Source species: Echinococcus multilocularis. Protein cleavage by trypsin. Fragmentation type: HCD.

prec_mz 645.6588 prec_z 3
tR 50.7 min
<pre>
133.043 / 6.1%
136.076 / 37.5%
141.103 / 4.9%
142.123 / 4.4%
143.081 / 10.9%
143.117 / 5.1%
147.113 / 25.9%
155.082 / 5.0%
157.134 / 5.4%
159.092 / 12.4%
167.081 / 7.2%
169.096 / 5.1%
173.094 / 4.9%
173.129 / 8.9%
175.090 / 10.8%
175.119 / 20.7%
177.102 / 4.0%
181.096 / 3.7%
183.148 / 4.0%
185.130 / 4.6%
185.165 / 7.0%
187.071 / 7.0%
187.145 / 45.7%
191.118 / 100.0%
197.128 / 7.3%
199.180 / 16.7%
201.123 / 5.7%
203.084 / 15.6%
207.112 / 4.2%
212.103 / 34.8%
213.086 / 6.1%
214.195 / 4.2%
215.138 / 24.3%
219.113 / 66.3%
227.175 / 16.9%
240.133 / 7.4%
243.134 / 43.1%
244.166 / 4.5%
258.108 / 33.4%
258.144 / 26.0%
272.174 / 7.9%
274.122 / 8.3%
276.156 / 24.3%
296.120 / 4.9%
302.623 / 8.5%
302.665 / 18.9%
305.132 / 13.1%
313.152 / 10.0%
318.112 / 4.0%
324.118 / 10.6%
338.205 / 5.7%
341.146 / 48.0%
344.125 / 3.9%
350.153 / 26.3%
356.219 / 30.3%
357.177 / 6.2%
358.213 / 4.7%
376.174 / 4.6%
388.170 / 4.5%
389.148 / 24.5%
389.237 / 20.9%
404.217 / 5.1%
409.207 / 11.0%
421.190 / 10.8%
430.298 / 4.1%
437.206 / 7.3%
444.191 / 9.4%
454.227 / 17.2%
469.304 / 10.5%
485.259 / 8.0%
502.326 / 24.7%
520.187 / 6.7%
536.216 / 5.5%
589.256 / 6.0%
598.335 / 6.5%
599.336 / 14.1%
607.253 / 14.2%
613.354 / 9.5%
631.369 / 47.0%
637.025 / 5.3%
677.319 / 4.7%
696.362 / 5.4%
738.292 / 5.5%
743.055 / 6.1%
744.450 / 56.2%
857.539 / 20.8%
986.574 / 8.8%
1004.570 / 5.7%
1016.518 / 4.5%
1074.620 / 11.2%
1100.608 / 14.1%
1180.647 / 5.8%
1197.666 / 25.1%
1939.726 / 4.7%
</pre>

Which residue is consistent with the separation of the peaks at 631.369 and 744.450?
Spacing 113.081 -> leucine or isoleucine (L/I), residue mass 113.084.

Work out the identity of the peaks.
[(147.113, "y_1"), (276.156, "y_2"), (389.237, "y_3"), (502.326, "y_4"), (631.369, "y_5"), (744.450, "y_6"), (857.539, "y_7"), (986.574, "y_8"), (1100.608, "y_9"), (1197.666, "y_10"), (599.336, "y_10²⁺"), (219.113, "b_2"), (350.153, "b_3"), (421.190, "b_4"), (607.253, "b_6"), (738.292, "b_7"), (258.144, "y_2-H2O"), (613.354, "y_5-H2O"), (1180.647, "y_10-NH3"), (191.118, "a_2"), (143.081, "internal AA"), (175.090, "internal MA-CO"), (187.071, "internal AD"), (199.180, "internal LI-CO"), (203.084, "internal MA"), (212.103, "internal PN"), (215.138, "internal EL-CO"), (227.175, "internal LI"), (243.134, "internal EL"), (258.108, "internal AAD"), (274.122, "internal MAA"), (318.112, "internal ADM"), (338.205, "internal ELI-H2O"), (341.146, "internal PNE"), (344.125, "internal DMP"), (356.219, "internal ELI"), (357.177, "internal NEL"), (389.148, "internal MAAD"), (454.227, "internal PNEL"), (469.304, "internal LIEL"), (485.259, "internal ELIE")]

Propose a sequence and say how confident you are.
#1 AFMAADMPNELIELLEK - 99%

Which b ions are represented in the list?
b2, b3, b4, b6 and b7.